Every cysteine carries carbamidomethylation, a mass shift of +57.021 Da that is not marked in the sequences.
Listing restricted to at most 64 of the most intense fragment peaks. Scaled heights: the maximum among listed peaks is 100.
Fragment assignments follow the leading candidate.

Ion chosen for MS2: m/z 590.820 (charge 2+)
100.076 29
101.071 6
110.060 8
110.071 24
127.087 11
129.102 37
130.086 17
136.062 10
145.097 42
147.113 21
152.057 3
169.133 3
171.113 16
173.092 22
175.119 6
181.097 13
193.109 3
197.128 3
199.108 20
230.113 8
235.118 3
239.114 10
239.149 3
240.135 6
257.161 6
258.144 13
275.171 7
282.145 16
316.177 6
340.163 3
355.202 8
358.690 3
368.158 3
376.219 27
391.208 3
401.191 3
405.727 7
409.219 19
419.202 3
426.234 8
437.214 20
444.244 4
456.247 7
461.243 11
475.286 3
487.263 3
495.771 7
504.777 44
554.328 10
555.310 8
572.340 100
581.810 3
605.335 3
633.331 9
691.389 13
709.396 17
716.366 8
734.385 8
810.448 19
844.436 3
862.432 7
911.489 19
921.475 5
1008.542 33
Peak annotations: 572.340 [y5], 504.777 [y9(2+)], 145.097 [a2], 129.102 [y1-H2O], 1008.542 [y9], 376.219 [y3], 110.071 [Imm-H], 173.092 [b2], 147.113 [y1], 437.214 [PTTH internal], 199.108 [TP internal], 810.448 [y7], 911.489 [y8], 709.396 [y6], 130.086 [y1-NH3], 171.113 [TP-CO internal], 181.097 [TP-H2O internal], 691.389 [y6-H2O], 258.144 [y2-NH3], 239.114 [TH internal], 554.328 [y5-H2O], 633.331 [PTTHPV internal], 355.202 [y6(2+)], 230.113 [TQ internal], 426.234 [PVTQ internal], 456.247 [y8(2+)], 275.171 [y2], 495.771 [y9-H2O(2+)], 405.727 [y7(2+)], 101.071 [Imm-Q], 257.161 [y2-H2O], 197.128 [PV internal], 581.810 [prec-H2O(2+)], 475.286 [y4], 340.163 [TTH internal], 169.133 [PV-CO internal], 235.118 [HP internal]
Proposed peptide: ATPTTHPVTQK, very high, 99%
Elemental formula: C51H85N15O17; Calculated mass: 1179.6248 Da; Share of listed intensity explained: 76%; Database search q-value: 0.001; Protein: Ferrochelatase (NCU08291, Q7SA94); Residues: 37-47; Species: Neurospora crassa; Stretches of unproven order: A1-T2

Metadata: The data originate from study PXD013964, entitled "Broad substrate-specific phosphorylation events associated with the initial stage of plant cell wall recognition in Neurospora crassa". The sample under study is from Neurospora crassa. Experimental condition: strain: FGSC 2489; genotype: wild type; medium: Vogel's salts, pre-grown on 2% sucrose; treatment: glucomannodextrins; dose: 2 mM; time: 2 minute. The proteins were cleaved with trypsin. For these measurements the instrument was Q Exactive.